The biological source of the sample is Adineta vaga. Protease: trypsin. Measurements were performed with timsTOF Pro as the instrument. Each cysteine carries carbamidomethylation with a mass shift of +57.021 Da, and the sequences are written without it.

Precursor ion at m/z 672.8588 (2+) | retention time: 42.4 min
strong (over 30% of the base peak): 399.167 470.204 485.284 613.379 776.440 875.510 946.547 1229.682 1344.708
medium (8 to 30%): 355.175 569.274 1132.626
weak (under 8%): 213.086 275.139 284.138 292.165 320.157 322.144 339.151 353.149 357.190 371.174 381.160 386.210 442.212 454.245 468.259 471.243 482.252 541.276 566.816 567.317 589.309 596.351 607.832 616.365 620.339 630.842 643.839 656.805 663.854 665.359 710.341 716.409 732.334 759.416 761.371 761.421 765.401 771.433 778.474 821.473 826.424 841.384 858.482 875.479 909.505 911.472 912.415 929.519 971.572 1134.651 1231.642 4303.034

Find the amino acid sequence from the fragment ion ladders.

In neutral form, the 2+ precursor at m/z 672.8588 has a mass of 1343.703 Da.

Here is the y series, read from the C-terminus and starting from water plus a proton (19.018):
y ion 485.284: +466.266 = an open gap
y ion 613.379: +128.095 = K
y ion 776.440: +163.061 = Y
y ion 875.510: +99.070 = V
y ion 946.547: +71.037 = A
y ion 1132.626: +186.079 = W
y ion 1229.682: +97.056 = P
MH+ exceeds the last y ion by 115.03, corresponding to D

b ions in order from the N-terminus, measured from a proton (1.007):
b2 213.086: +212.079 = a gap that fits D + P (order open)
b3 399.167: +186.081 = W
b4 470.204: +71.037 = A
b5 569.274: +99.070 = V
b6 732.334: +163.060 = Y

That gives DPWAVYK[gap 466.266]; these steps do not settle the rest.

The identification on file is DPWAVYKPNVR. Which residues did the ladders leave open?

Gap 466.266 -> PNVR (466.265)
Peptide mass: 1343.699 Da (calculated).

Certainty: 0.99
Fragment matches: 213.086 b2, 284.138 PW internal, 292.165 YK internal, 355.175 PWA internal, 357.190 WAV internal, 371.174 a3, 381.160 b3-H2O, 399.167 b3, 442.212 a4, 454.245 PWAV internal, 468.259 y4-NH3, 470.204 b4, 485.284 y4, 541.276 a5, 566.816 y9^2, 567.317 y9^2 iso1, 569.274 b5, 596.351 y5-NH3, 613.379 y5, 663.854 p-H2O^2, 732.334 b6, 759.416 y6-NH3, 776.440 y6, 858.482 y7-NH3, 875.510 y7, 929.519 y8-NH3, 946.547 y8, 1132.626 y9, 1229.682 y10, 1344.708 p